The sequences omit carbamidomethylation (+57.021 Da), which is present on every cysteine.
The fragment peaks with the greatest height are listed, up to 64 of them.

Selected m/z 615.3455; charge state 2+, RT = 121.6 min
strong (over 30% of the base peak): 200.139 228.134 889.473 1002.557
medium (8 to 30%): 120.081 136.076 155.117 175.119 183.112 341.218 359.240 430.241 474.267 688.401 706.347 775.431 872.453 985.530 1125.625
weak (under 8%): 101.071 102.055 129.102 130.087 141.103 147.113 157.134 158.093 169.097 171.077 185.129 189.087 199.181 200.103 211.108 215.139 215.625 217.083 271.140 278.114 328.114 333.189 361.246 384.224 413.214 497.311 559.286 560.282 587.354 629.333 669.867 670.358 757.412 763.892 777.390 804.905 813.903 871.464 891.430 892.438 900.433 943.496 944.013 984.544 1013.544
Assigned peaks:
157.13	internal-AL-28
158.09	y1-17
171.08	internal-ST-18
175.12	y1
185.13	internal-AL
189.09	internal-ST
200.14	a2
211.11	b2-17
215.14	internal-TI
228.13	b2
341.22	b3
359.24	y3
474.27	y4
587.35	y5
688.40	y6
775.43	y7
872.45	y8-17
889.47	y8
984.54	y9-18
985.53	y9-17
1002.56	y9
Top hit: NIINSTIDALR 99%
PTMs: none; Elemental formula: C52H92N16O18; Precursor mass error: -0.9 ppm; Matched intensity: 68%; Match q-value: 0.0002; From protein: Mitochondrial import inner membrane translocase subunit TIM23 (TIM23, P32897); Protein positions: 160-170; Organism: Saccharomyces cerevisiae; Order taken from the database: N1-I2, A9-L10

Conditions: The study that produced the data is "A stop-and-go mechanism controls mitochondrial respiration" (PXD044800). The analysed material came from Saccharomyces cerevisiae. Conditions of this sample: material: mitochondria. Peptides were generated by digestion with trypsin. The instrument used was Orbitrap Exploris 480.